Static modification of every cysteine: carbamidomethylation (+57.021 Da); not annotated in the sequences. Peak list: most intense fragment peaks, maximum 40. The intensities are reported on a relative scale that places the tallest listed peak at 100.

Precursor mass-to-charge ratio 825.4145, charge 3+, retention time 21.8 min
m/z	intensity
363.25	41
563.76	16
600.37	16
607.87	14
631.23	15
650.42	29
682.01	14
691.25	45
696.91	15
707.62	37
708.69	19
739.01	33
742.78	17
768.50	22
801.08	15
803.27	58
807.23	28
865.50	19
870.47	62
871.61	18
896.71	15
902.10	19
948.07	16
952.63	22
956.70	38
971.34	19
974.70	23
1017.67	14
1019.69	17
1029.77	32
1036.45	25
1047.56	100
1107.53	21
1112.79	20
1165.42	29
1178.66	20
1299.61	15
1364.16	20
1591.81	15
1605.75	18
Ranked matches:
#1 IMVSLSNVFGEGELQYGSSISEK | very likely
Mods: none | Calculated mass: 2473.2047 Da | Bond coverage: 9 of 22 | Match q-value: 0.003 | Neutral mass: 2473.222 Da
Identified fragments:
363.25 → y(3)
650.42 → y(6)
707.62 → y(7)
870.47 → y(8)
742.78 → y(14)++
865.50 → y(16)++
631.23 → b(6)
739.01 → b(14)++
803.27 → b(15)++
956.70 → b(18)++
974.70 → b(9)-NH3
1047.56 → b(20)-H2O++
708.69 → y(7) 13C
871.61 → y(8) 13C

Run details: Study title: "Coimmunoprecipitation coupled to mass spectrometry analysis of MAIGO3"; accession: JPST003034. The biological material was derived from Arabidopsis thaliana. The proteins had been digested by trypsin. The measurements used LTQ Orbitrap as the mass spectrometer and CID for fragmentation. MS2 resolution: low (0.5 m/z tolerance).